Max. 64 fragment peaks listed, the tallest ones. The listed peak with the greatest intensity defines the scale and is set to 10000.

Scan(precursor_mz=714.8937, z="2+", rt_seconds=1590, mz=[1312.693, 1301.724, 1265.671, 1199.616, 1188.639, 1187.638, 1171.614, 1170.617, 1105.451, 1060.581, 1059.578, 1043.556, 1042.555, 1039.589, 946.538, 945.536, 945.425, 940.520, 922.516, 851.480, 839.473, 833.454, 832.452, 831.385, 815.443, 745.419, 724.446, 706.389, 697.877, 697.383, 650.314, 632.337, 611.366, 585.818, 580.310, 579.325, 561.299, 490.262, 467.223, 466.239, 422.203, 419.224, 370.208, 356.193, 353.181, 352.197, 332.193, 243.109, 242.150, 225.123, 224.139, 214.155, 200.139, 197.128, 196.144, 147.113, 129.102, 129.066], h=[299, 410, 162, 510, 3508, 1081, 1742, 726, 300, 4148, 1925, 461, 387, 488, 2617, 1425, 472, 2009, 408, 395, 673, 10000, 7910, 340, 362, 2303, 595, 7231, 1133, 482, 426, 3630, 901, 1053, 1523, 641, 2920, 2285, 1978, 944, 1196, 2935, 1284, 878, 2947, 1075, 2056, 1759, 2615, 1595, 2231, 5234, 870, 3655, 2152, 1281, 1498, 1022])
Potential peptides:
1) QLQNISLAAASGGAK: very strong, 99%
Elemental formula: C60H105N19O21
Precursor mass error: -0.3 ppm
Share of listed intensity explained: 55%
Organism: Homo sapiens
Residues whose order the peaks leave open: Q1-L2, G12-A14
Explained peaks:
y10 832.452
a2 214.155
y8 632.337
b3-NH3 353.181
y5 419.224
y7 561.299
b2 242.150
y9 745.419
y6 490.262
b2-H2O 224.139
y4 332.193
b4-NH3 467.223
y12 1059.578
int QN 243.109
b2-NH3 225.123
b5-NH3 580.310
y1-H2O 129.102
y11 945.536
b3 370.208
y1 147.113
y13 1187.638
b3-H2O 352.197
int GA 129.066
b4-H2O 466.239
int LQN 356.193
y2-H2O 200.139
y13-NH3 1170.617
b5-H2O 579.325
y12-NH3 iso1 1043.556
y12-NH3 1042.555

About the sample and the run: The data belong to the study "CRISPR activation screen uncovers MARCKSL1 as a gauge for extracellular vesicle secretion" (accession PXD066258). The sample was sourced from Homo sapiens. The sample was digested using trypsin. Fragmentation method: HCD.